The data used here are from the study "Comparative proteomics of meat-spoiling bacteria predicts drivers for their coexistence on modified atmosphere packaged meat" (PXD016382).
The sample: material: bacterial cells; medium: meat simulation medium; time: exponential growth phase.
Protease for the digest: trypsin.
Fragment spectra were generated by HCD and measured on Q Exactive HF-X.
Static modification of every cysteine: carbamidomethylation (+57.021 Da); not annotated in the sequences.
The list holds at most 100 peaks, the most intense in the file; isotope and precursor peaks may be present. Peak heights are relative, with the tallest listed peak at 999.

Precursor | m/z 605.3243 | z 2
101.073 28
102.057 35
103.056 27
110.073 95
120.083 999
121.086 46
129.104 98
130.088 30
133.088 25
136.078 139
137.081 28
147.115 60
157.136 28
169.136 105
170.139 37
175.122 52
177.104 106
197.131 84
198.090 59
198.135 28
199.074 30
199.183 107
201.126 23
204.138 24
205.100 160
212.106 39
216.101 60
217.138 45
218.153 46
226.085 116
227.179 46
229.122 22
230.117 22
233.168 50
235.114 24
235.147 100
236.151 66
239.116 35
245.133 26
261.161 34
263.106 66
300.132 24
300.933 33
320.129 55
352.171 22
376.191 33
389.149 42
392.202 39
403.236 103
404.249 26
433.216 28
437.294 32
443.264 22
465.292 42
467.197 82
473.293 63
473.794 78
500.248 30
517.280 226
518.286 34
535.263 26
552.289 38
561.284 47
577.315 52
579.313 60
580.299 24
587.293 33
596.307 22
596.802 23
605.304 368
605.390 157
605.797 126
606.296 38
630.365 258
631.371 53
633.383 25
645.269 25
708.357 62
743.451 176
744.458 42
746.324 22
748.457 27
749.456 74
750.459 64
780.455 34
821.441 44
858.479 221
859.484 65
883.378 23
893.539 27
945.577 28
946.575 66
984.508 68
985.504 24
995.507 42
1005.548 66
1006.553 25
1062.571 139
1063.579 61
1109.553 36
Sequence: FGFDLLNGQAK (secure, 99%)
Calculated monoisotopic mass: 1208.6190 Da; Precursor error: +12.5 ppm; Explained intensity: 51%; Backbone bonds with an ion: 9 of 10; Protein match: Diaminopimelate decarboxylase (lysA, A0AAW9KA19); Organism: Carnobacterium maltaromaticum
Fragment ions:
* 101.07 = immonium Q
* 120.08 = immonium F
* 121.09 = immonium F+i
* 129.10 = y1-H2O
* 130.09 = y1-NH3
* 147.12 = y1
* 177.10 = a2
* 199.18 = LL-CO internal
* 201.13 = y2-NH3
* 205.10 = b2
* 218.15 = y2
* 227.18 = LL internal
* 229.12 = DL internal
* 263.11 = FD internal
* 300.13 = NGQ internal
* 320.13 = GFD internal
* 352.17 = b3
* 376.19 = FDL internal
* 403.24 = y4
* 433.22 = GFDL internal
* 467.20 = b4
* 500.25 = y5-NH3
* 517.28 = y5
* 518.29 = y5+i
* 630.37 = y6
* 631.37 = y6+i
* 743.45 = y7
* 744.46 = y7+i
* 858.48 = y8
* 859.48 = y8+i
* 1005.55 = y9
* 1006.55 = y9+i
* 1062.57 = y10
* 1063.58 = y10+i